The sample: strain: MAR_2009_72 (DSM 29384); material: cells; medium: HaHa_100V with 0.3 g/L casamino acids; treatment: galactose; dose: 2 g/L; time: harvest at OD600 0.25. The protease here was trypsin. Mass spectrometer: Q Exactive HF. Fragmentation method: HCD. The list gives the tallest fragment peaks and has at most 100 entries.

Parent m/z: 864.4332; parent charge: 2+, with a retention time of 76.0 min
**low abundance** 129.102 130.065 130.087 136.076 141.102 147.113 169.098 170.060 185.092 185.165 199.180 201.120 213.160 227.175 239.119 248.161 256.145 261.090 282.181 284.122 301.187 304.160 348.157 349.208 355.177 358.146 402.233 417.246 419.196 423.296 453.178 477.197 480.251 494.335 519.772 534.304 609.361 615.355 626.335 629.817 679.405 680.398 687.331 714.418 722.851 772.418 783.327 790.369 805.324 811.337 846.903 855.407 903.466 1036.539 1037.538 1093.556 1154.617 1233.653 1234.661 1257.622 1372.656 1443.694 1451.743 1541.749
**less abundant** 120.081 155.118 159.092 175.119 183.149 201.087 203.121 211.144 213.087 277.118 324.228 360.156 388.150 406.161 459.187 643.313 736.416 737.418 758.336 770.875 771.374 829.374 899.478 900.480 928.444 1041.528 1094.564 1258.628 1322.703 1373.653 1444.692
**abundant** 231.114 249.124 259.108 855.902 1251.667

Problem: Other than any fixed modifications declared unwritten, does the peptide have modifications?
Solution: Modifications to report: none.

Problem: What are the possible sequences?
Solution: EFEAPILVADYMTTK (confidence 99%)

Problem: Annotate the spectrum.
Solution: y1 at 147.113, y2 at 248.161, y3 at 349.208, y4 at 480.251, y5 at 643.313, y6 at 758.336, y7 at 829.374, y8 at 928.444, y9 at 1041.528, y10 at 1154.617, y11 at 1251.667, y11++ at 626.335, y12 at 1322.703, y13 at 1451.743, b2 at 277.118, b3 at 406.161, b4 at 477.197, b6 at 687.331, b8 at 899.478, y1-H2O at 129.102, y1-NH3 at 130.087, y11-H2O at 1233.653, b2-H2O at 259.108, b3-H2O at 388.150, b4-H2O at 459.187, a2 at 249.124, int AP-CO at 141.102, int AP at 169.098, int PI-CO at 183.149, int LV-CO at 185.165, int IL-CO at 199.180, int EA at 201.087, int PI at 211.144, int LV at 213.160, int IL at 227.175, int API at 282.181, int PIL at 324.228, int FEA at 348.157, int PILV at 423.296, int PILVA at 494.335, int PILVAD at 609.361, imm(F) at 120.081, imm(Y) at 136.076, y11-H2O isotope at 1234.661

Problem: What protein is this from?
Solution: CBS domain-containing protein (SAMN05192540_1454, A0A1H4LXT6, Maribacter dokdonensis), residues 16 to 30 (shared; other genes: 2).

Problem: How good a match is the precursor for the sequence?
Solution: The m/z calculates to 864.4317, so the error is +1.8 ppm.

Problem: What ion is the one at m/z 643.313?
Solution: That peak, m/z 643.313, is y5: the last 5 residues (YMTTK), charge 1+.

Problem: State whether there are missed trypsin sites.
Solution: None present.